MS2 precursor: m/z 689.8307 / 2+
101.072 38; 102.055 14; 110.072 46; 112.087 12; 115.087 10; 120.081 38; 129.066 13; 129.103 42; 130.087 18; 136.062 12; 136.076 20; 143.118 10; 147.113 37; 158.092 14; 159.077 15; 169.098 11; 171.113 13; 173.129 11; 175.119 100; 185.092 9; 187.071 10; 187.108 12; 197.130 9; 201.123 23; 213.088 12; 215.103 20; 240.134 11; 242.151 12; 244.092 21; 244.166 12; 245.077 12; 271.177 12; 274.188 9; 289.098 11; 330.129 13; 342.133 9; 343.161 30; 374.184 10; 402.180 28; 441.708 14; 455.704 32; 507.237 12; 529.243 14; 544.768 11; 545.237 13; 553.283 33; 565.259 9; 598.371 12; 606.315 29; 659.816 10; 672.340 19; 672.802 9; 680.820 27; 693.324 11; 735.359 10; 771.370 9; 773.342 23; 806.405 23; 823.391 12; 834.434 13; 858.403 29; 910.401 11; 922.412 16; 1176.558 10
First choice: ASDRDVEHFFR, 99%
PTMs: none
Mass error: +3.1 ppm
Share of listed intensity explained: 39%
Bonds covered: 8 of 10
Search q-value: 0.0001
Protein: Probable splicing factor, arginine/serine-rich 2 (rsp-2, Q23120)
Position in protein: 13-23
Stretches of unproven order: A1-S2, R4-D5
Interpreted peaks: y1 at 175.119, imm. H at 110.072, imm. F at 120.081, y8++ at 553.283, b8++ at 455.704, y4 at 606.315, precursor-H2O++ at 680.820, b7 at 773.342, b2 at 159.077, y1-NH3 at 158.092, b9++ at 529.243, imm. E at 102.055, y6 at 834.434, b5 at 545.237, imm. R-NH3 at 112.087, y8-NH3++ at 544.768, b8 at 910.401, y5 at 735.359

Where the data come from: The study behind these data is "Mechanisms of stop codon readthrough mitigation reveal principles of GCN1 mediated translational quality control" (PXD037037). Species in the dataset: Caenorhabditis elegans and Homo sapiens. The digesting enzyme was trypsin. The instrument in this experiment was Q Exactive HF; ions were fragmented by HCD.